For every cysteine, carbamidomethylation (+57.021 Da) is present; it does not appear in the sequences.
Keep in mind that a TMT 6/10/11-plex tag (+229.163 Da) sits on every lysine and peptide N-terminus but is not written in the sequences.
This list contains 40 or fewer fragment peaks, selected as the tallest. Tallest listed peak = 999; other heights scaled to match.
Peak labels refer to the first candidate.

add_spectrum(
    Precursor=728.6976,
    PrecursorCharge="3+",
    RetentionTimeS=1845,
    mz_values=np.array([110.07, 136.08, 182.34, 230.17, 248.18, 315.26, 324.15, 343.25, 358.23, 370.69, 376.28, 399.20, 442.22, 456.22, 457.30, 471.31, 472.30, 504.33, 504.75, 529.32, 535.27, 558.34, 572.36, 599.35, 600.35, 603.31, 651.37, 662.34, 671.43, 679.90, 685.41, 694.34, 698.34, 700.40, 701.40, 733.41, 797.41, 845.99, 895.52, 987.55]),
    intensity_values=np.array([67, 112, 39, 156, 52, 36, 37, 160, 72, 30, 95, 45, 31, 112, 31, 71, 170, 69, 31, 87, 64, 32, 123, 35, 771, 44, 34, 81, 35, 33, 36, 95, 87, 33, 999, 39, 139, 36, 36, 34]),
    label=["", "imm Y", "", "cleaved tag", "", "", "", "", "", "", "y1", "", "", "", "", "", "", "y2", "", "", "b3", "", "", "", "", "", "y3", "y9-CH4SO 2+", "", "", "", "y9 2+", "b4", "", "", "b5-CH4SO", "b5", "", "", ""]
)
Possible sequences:
1) GTM(ox)YVPPESYYM(ox)QK - probable
PTMs: oxidation on M3 and oxidation on M12; Chemical formula: C93[13C]8H152N18[15N]2O29S2; Bond coverage: 6 of 13; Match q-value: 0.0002; Protein: Fructose-1,6-bisphosphatase (glpX, A0A6P1ZMW9); Residues: 113-126; Organism: Oceanidesulfovibrio marinus

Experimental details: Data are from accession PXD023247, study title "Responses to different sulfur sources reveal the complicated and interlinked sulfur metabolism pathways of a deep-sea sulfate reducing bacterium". organism=Oceanidesulfovibrio marinus. The sample: run type: fraction series; strain: CS1; material: cells. Proteins were cut into peptides with trypsin. Instrument = Q Exactive Plus; fragmentation = HCD.